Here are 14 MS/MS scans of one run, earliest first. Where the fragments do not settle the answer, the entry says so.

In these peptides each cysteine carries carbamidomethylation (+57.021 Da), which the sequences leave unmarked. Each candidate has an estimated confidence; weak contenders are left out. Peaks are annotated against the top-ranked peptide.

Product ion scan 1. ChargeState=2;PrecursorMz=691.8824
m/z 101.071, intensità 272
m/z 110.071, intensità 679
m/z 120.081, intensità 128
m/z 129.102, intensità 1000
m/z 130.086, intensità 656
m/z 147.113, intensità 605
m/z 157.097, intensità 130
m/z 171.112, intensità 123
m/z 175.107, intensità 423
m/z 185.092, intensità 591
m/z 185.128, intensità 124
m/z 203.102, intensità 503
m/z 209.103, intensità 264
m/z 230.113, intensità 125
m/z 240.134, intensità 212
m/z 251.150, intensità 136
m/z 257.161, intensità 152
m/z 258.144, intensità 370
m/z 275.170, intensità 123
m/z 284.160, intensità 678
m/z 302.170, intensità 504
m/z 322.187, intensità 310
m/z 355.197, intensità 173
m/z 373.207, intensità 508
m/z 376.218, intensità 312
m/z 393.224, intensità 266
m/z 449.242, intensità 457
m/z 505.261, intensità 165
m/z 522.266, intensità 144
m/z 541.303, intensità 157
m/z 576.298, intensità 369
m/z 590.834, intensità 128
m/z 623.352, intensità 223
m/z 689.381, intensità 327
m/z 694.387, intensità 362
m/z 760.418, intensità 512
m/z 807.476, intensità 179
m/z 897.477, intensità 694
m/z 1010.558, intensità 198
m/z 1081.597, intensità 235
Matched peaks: no assignments
Candidates, best first: unknown

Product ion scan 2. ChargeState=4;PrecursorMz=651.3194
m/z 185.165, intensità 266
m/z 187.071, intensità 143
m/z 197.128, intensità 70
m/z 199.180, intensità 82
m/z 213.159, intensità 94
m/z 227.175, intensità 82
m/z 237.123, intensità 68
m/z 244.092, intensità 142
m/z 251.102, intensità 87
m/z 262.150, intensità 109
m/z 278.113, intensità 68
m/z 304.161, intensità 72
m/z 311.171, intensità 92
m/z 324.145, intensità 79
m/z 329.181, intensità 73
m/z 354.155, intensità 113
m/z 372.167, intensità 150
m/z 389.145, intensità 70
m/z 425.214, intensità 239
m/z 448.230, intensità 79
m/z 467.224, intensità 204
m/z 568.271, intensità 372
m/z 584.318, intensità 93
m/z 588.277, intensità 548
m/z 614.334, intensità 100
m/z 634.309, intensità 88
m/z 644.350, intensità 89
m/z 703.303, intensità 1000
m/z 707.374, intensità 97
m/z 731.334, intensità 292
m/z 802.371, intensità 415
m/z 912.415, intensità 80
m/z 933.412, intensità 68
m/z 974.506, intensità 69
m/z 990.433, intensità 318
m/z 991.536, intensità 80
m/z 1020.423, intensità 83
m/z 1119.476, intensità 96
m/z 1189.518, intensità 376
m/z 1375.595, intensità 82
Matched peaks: no assignments
Candidates, best first: unassigned

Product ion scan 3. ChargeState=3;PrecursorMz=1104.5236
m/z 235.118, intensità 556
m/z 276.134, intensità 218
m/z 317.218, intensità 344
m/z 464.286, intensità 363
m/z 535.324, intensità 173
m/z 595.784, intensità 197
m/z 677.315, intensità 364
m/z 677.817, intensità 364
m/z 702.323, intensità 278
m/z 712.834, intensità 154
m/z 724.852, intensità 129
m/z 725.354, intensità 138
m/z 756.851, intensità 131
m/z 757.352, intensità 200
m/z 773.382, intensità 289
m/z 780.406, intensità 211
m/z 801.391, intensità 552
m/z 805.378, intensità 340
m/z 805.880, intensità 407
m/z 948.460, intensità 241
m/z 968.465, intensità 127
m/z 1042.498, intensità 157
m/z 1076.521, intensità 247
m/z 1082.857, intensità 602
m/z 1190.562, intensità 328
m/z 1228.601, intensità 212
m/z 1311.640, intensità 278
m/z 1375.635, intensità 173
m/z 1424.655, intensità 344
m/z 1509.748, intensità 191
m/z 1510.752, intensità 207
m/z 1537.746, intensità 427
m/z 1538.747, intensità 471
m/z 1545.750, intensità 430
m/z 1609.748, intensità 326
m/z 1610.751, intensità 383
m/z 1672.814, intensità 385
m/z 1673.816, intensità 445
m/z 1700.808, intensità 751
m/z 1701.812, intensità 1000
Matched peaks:
y3 +GLK: 317.22
y4 +F: 464.29
y5 +A: 535.32
y7 +NM: 780.41
y9 +FD: 1042.50
y11 +SV: 1228.60
y12 +M(+15.99): 1375.64
y13^2 +H: 756.85
y14 +P: 1609.75
y14^2: 805.38
b6: 702.32
b7 +V: 801.39
b8 +F: 948.46
b9 +Q: 1076.52
b10 +N: 1190.56
b10^2: 595.78
b11^2 +Y: 677.32
b12 +A: 1424.66
b12^2: 712.83
b13 +L: 1537.75
b14 +Y: 1700.81
y12-64: 1311.64
y13-64^2: 724.85
y14-64: 1545.75
y14-64^2: 773.38
a13: 1509.75
a14: 1672.81
internal-PH: 235.12
internal-FQ: 276.13
b11^2+i: 677.82
y13-64^2+i: 725.35
y13^2+i: 757.35
y14^2+i: 805.88
a13+i: 1510.75
b13+i: 1538.75
y14+i: 1610.75
a14+i: 1673.82
b14+i: 1701.81
Candidates, best first:
1) DRDIAMVFQNYALYPHM(+15.99)SVFDNMAFGLK as its M+2 isotope (99%)
PTMs: oxidation on M17; Calculated mass: 3308.5457 Da; Order taken from the database: D1-M6, S18-V19, F20-D21, N22-M23, G26-K28

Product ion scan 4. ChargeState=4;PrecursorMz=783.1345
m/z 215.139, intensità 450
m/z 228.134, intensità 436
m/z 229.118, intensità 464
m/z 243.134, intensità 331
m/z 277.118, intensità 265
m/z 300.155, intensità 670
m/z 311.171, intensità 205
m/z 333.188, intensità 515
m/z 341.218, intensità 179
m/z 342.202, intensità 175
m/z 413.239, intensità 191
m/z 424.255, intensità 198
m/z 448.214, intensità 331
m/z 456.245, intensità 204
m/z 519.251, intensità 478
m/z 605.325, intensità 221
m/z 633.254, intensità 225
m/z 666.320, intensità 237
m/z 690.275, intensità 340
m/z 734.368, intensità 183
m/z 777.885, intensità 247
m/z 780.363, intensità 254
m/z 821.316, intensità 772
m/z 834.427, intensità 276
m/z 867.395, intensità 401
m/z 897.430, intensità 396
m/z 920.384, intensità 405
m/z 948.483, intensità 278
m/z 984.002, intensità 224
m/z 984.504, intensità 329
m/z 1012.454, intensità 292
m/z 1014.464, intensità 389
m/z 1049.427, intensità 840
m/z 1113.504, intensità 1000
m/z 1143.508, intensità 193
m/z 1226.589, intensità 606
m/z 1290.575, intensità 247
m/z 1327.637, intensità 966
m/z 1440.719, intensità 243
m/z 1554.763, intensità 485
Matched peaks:
y5: 605.33
y6 +E: 734.37
y7 +Y: 897.43
y8 +D: 1012.45
y9 +T: 1113.50
y10 +I: 1226.59
y11 +T: 1327.64
y12 +L: 1440.72
y13 +N: 1554.76
y13^2: 777.89
y14^2 +I: 834.43
y16^2 +DL: 948.48
y17^2 +A: 984.00
b6: 690.28
b7 +M: 821.32
b8 +V: 920.38
b9 +E: 1049.43
internal-LT: 215.14
internal-IN: 228.13
internal-VE: 229.12
internal-EI: 243.13
internal-IAD: 300.16
internal-LIN: 341.22
internal-VEI: 342.20
internal-VEIA: 413.24
internal-DLIN: 456.25
y17^2+i: 984.50
Candidates, best first:
1) GMKEEDMVEIADLINLTITDYENSKEK as its M+1 isotope (99%)
PTMs: none; Calculated mass: 3127.4941 Da; Order taken from the database: G1-D6, D12-L13, N23-K27

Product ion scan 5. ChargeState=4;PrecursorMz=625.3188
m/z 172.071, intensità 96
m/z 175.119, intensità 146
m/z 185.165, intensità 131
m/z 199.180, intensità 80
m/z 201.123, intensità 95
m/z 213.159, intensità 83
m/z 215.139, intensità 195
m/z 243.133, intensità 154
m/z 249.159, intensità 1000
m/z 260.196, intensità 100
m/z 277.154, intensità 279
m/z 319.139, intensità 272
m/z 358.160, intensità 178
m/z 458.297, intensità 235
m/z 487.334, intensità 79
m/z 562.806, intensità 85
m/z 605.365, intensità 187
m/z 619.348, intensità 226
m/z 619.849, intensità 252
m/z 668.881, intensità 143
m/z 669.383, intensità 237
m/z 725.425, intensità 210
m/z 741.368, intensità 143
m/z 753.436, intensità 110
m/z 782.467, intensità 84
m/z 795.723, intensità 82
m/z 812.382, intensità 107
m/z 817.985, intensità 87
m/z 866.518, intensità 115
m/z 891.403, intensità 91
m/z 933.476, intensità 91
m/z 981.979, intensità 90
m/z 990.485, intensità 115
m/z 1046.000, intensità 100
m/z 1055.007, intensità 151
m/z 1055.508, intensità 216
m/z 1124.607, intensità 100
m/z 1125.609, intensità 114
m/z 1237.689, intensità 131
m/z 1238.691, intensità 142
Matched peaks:
y2 +LK: 260.20
y4 +PT: 458.30
y5 +F: 605.37
y13^2: 812.38
y16^2 +DLK: 990.49
y17^2 +E: 1055.01
y18^3 +I: 741.37
y19^3 +Y: 795.72
b2 +IY: 277.15
y16-17^2: 981.98
y17-18^2: 1046.00
a2: 249.16
internal-IED: 358.16
y17^2+i: 1055.51
Candidates, best first:
1) IYIEDLKEEFVTDFIFPTLK and a potassium ion in place of a proton (+37.956 Da), position not fixed by the fragments (40%)

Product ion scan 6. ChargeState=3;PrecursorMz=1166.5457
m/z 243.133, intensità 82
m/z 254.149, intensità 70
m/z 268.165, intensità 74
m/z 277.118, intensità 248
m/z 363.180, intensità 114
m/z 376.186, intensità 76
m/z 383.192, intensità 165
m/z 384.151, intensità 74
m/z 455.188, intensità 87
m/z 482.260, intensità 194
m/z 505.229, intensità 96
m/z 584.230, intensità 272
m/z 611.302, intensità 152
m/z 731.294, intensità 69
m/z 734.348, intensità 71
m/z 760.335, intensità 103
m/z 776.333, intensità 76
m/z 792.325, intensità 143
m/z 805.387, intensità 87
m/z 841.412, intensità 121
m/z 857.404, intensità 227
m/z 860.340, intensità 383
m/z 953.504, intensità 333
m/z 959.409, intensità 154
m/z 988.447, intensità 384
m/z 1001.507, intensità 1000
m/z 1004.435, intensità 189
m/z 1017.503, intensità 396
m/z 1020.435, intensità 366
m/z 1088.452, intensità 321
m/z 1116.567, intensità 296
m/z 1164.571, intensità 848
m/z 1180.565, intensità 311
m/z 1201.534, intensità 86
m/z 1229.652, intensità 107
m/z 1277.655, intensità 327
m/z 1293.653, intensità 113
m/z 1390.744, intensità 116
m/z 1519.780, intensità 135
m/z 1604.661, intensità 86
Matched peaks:
y3 +GMR: 363.18
y6 +LEE: 734.35
y7 +A: 805.39
y9 +PV: 1001.51
y10 +Y: 1164.57
y11 +I: 1277.66
y12 +L: 1390.74
y13 +E: 1519.78
b4: 383.19
b5 +V: 482.26
b6 +E: 611.30
b8 +M(+15.99)V: 857.40
b9 +M(+31.99): 1020.44
internal-EL: 243.13
internal-PGV: 254.15
internal-PVA: 268.17
internal-EF: 277.12
internal-FEV: 376.19
internal-PGDN: 384.15
internal-PGDNA: 455.19
internal-EFEV: 505.23
internal-PGDNAE: 584.23
Candidates, best first:
1) LDPGVEM(+15.99)VM(+31.99)PGDNAEFEVELIYPVALEEGMR (25%)
2) LDPGVEMVM(+31.99)P(+15.99)GDNAEFEVELIYPVALEEGMR (10%)
Same sequence; the site is what is uncertain.

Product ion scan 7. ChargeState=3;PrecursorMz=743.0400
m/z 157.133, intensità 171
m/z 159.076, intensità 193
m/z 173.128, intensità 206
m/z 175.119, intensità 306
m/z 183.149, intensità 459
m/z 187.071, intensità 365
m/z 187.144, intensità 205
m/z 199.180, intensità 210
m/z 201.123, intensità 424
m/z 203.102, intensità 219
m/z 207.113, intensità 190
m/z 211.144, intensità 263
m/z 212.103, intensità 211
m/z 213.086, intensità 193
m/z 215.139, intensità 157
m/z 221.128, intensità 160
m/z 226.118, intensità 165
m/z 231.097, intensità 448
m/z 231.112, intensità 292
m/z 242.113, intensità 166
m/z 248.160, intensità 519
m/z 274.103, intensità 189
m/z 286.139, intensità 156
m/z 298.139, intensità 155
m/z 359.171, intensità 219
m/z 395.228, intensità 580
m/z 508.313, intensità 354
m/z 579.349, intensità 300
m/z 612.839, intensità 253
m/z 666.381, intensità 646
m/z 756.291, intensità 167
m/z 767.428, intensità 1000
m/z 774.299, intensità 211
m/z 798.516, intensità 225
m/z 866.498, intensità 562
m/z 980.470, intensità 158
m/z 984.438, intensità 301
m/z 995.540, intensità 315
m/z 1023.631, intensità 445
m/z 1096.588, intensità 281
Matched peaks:
y2 +TK: 248.16
y3 +F: 395.23
y4 +L: 508.31
y5 +A: 579.35
y6 +S: 666.38
y7 +T: 767.43
y8 +V: 866.50
y9 +E: 995.54
y10 +T: 1096.59
b2 +AD: 187.07
b3 +S: 274.10
b9: 774.30
b11 +PL: 984.44
b9-18: 756.29
a2: 159.08
internal-VT-28: 173.13
internal-PL-28: 183.15
internal-VT: 201.12
internal-TE-28: 203.10
internal-PL: 211.14
internal-GGP: 212.10
internal-TE-18: 213.09
internal-TE: 231.10
Candidates, best first:
1) ADSFN(-17.03)AAGGPLFTEVTSALFTK (70%)

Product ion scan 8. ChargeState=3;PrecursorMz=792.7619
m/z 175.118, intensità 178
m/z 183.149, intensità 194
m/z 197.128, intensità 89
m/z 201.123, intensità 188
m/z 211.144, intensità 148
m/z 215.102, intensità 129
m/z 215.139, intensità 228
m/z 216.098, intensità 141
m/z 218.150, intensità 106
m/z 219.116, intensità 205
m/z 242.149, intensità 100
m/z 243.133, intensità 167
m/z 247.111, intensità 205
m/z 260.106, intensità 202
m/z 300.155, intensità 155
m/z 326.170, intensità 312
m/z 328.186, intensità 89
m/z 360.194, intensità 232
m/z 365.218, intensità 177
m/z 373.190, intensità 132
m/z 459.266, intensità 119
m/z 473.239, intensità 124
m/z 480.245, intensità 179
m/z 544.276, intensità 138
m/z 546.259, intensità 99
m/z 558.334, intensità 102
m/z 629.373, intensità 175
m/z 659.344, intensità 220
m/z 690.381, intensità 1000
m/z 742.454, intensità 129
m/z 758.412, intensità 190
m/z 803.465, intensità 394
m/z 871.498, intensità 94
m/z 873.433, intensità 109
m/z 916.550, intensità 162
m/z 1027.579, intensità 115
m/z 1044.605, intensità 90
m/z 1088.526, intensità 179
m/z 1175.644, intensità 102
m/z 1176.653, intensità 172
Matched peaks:
y2 +AK: 218.15
y3 +F: 365.22
y4 +D: 480.25
y6 +PI: 690.38
y7 +L: 803.47
y8 +L: 916.55
y9 +Q: 1044.61
y10 +M: 1175.64
y2-17: 201.12
y9-17: 1027.58
internal-IGE: 300.16
internal-PID: 326.17
internal-QIM: 373.19
internal-PIDF: 473.24
internal-PIDFA: 544.28
y10+i: 1176.65
Candidates, best first:
1) MVIGELIDSQIMQLLPIDFAK as its M+2 isotope (65%)
2) MVIGELIDSQ(+0.98)IMQLLPIDFAK as its M+1 isotope (20%)
The extra dalton could be deamidation or an isotope peak.

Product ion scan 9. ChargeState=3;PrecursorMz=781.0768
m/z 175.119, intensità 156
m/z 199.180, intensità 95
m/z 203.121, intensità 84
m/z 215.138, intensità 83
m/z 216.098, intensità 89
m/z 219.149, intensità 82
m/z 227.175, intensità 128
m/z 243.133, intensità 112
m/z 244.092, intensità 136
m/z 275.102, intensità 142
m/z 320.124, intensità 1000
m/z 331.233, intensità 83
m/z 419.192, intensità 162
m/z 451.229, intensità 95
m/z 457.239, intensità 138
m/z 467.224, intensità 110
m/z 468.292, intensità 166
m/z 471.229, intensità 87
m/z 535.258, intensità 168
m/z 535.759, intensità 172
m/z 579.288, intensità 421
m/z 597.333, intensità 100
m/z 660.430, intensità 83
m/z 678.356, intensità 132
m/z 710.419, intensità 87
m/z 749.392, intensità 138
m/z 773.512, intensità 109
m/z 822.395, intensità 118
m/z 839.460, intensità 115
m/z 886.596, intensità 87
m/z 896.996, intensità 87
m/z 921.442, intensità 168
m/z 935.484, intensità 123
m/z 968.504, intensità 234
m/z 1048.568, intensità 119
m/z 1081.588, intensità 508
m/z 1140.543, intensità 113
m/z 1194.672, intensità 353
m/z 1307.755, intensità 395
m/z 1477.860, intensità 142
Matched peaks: no assignments
Candidates, best first: unknown

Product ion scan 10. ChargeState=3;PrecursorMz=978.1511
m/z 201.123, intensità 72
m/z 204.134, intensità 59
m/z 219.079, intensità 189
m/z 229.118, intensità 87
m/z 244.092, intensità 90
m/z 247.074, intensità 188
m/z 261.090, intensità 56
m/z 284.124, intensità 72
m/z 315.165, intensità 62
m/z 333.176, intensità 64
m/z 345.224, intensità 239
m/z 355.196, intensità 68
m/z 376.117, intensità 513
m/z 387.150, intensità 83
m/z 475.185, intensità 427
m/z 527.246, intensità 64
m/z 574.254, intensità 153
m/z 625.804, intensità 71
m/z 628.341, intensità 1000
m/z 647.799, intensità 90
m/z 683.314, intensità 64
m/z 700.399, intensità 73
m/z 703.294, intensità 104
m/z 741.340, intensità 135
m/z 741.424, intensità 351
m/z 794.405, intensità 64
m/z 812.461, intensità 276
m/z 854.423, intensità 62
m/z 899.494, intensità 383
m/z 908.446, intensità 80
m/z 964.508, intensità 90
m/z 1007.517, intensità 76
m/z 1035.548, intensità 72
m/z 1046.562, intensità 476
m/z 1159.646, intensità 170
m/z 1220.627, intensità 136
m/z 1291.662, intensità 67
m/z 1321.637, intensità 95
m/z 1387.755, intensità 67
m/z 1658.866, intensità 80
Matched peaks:
y3 +VAR: 345.22
y6 +PAD: 628.34
y7 +L: 741.42
y8 +A: 812.46
y9 +S: 899.49
y10 +F: 1046.56
y11 +L: 1159.65
y13 +DI: 1387.76
y16 +GDV: 1658.87
b2 +DM: 247.07
b3 +E: 376.12
b4 +V: 475.19
b5 +V: 574.25
b6 +E: 703.29
a2: 219.08
internal-EV-28: 201.12
internal-EV: 229.12
internal-ME: 261.09
internal-PAD: 284.12
internal-SAVG: 315.17
internal-PSAV: 355.20
internal-GDVD: 387.15
internal-PSAVGD: 527.25
Candidates, best first:
1) DMEVVETDPSAVGDVDILFSALPADVAR as its M+1 isotope (99%)
PTMs: none; Calculated mass: 2930.4219 Da; Order taken from the database: D1-M2, T7-V12, G13-V15, D16-I17, P23-D25, V26-R28

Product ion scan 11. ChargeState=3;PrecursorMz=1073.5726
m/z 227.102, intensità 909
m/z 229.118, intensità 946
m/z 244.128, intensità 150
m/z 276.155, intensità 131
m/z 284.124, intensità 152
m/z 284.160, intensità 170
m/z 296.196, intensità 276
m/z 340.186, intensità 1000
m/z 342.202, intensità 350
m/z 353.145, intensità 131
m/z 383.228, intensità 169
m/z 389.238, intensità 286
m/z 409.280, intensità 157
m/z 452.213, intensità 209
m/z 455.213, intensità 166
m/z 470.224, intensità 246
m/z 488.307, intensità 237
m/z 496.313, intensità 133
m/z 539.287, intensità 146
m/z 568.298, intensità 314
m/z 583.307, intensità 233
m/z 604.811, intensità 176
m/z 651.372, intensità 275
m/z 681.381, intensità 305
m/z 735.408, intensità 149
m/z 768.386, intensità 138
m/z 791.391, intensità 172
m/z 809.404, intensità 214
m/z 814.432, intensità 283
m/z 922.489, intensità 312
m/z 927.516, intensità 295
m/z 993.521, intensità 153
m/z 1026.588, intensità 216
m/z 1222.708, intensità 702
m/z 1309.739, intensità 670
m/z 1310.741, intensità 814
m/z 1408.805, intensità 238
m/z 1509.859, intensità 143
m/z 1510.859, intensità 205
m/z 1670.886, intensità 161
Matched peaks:
y2 +EK: 276.16
y3 +L: 389.24
y4 +V: 488.31
y5 +Y: 651.37
y6 +Y: 814.43
y7 +L: 927.52
y8 +V: 1026.59
y10 +PV: 1222.71
y11 +S: 1309.74
y12 +V: 1408.81
y13 +T: 1509.86
internal-PEG: 284.12
internal-VSP: 284.16
internal-PVV: 296.20
internal-LPE: 340.19
internal-VLE: 342.20
internal-VSPV: 383.23
internal-PVVL: 409.28
internal-VLYY: 539.29
internal-PVVLYY: 735.41
y11+i: 1310.74
y13+i: 1510.86
Candidates, best first:
1) EILPELPEGAVIAN(+0.98)TCTVSPVVLYYVLEK as its M+1 isotope (55%)
2) EILPELPEGAVIANTCTVSPVVLYYVLEK as its M+2 isotope (35%)
The extra dalton could be deamidation or an isotope peak.

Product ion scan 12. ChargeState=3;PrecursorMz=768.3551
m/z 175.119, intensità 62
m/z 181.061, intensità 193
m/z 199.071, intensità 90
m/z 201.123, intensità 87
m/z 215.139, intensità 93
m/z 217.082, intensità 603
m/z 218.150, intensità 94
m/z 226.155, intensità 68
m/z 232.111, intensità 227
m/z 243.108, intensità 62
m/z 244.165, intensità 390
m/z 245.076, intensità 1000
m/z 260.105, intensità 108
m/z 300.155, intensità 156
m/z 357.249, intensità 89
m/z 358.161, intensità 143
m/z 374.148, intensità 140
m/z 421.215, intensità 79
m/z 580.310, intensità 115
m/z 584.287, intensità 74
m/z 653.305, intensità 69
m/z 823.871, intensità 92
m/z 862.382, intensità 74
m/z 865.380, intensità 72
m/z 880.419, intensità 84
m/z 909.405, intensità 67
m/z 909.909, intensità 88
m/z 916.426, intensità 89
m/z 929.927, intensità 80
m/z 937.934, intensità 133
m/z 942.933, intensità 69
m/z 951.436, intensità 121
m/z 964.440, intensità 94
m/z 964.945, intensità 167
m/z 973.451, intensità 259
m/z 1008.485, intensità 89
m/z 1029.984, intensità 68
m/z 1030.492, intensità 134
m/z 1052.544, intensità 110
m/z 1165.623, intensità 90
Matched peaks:
y2 +AK: 218.15
y5 +FNT: 580.31
y14^2: 823.87
y15^2 +I: 880.42
y16^2 +D: 937.93
y17^2 +A: 973.45
y18^2 +I: 1029.98
b2 +DE: 245.08
b3 +I: 358.16
y2-17: 201.12
y17-18^2: 964.44
y17-17^2: 964.95
a2: 217.08
internal-IT: 215.14
internal-IAD: 300.16
y18^2+i: 1030.49
Candidates, best first:
1) DEIADIIGQITTNWDFNTAK and a calcium ion in place of two protons (+37.947 Da), position not fixed by the fragments (40%)

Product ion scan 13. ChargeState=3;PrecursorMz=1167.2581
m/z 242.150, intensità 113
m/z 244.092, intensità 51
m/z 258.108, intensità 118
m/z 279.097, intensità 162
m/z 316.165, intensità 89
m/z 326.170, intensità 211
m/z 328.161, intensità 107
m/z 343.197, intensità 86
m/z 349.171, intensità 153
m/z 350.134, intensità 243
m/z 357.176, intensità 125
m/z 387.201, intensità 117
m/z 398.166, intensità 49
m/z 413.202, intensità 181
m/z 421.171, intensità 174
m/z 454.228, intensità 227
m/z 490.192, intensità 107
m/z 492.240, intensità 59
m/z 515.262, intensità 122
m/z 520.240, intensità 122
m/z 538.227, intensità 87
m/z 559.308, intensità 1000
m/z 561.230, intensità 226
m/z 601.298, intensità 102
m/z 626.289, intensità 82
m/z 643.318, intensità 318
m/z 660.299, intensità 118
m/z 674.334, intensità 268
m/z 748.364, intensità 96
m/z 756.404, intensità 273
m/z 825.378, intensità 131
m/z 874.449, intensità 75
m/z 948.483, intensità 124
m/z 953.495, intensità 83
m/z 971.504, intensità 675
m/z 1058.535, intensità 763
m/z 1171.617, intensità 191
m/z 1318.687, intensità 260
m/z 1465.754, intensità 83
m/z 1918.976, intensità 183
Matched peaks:
y3 +SDK: 349.17
y5 +PL: 559.31
y6 +D: 674.33
y8 +SI: 874.45
y9 +P: 971.50
y10 +S: 1058.54
y11 +I: 1171.62
y12 +F: 1318.69
y13 +F: 1465.75
y17: 1918.98
b2 +YD: 279.10
b3 +A: 350.13
b4 +A: 421.17
b5 +V: 520.24
b8 +FSA: 825.38
y9-18: 953.50
internal-QL: 242.15
internal-DQ: 244.09
internal-DAA: 258.11
internal-PAF: 316.17
internal-PID: 326.17
internal-AQQ: 328.16
internal-IDQ: 357.18
internal-APAF: 387.20
internal-PSID: 413.20
internal-PIDQ: 454.23
internal-PAFAQ: 515.26
internal-DQFF: 538.23
internal-PIDQF: 601.30
internal-PAFAQQ: 643.32
internal-PIDQFF: 748.36
Candidates, best first:
1) YDAAVFSAPAFAQQLPIDQFFISPSIDPLSDK as its M+1 isotope (90%)
PTMs: none; Calculated mass: 3497.7395 Da; Order taken from the database: Y1-D2, F6-A8, P9-L15, P16-Q19, S25-I26, P28-L29, S30-K32

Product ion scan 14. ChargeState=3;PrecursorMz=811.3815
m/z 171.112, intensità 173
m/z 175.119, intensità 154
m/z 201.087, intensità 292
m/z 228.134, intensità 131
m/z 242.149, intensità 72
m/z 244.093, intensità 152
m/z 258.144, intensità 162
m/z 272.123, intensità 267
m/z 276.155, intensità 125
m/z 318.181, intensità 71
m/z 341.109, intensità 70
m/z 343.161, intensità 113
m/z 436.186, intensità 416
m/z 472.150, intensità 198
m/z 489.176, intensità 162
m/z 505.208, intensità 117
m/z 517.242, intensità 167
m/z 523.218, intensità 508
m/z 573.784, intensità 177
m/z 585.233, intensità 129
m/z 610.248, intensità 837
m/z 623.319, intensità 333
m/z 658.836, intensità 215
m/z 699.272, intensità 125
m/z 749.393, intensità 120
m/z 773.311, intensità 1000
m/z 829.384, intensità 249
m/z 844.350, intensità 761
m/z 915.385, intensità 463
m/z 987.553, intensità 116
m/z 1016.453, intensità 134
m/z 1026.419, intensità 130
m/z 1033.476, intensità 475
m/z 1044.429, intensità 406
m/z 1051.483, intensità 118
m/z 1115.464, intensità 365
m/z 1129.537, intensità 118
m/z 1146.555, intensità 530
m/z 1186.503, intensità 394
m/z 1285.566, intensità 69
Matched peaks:
y2 +EK: 276.16
y3 +C: 436.19
y4 +S: 523.22
y5 +S: 610.25
y6 +Y: 773.31
y7 +A: 844.35
y8 +A: 915.39
y9 +E: 1044.43
y10 +A: 1115.46
y11 +A: 1186.50
y12 +V: 1285.57
b3 +N(+0.98)GA: 244.09
b5 +NM: 489.18
b8 +LNI: 829.38
b10 +FG: 1033.48
b11 +L: 1146.56
y2-18: 258.14
y4-18: 505.21
y9-18: 1026.42
b4-17: 341.11
b5-17: 472.15
b6-17: 585.23
b7-17: 699.27
b10-17: 1016.45
b11-17: 1129.54
internal-GL: 171.11
internal-AE: 201.09
internal-LN: 228.13
internal-VAA: 242.15
internal-AAE: 272.12
internal-IFG: 318.18
internal-AAEA: 343.16
Candidates, best first:
1) N(+0.98)GANMLNIFGLVAAEAAYSSCEK as its M+1 isotope (90%)
PTMs: deamidation on N1; Calculated mass: 2430.1195 Da; Order taken from the database: N1-A3, N4-M5, L6-I8, F9-G10, E22-K23

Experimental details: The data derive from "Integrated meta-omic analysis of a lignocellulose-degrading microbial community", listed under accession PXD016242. Sample conditions: organism: SEM1b microbial consortium (Ruminiclostridium thermocellum, Coprothermobacter proteolyticus, Methanothermobacter thermautotrophicus and others); material: cells from culture; medium: spruce cellulose medium; time: 18 h. Digestion was done with trypsin. Instrument: Q Exactive; fragmentation: HCD.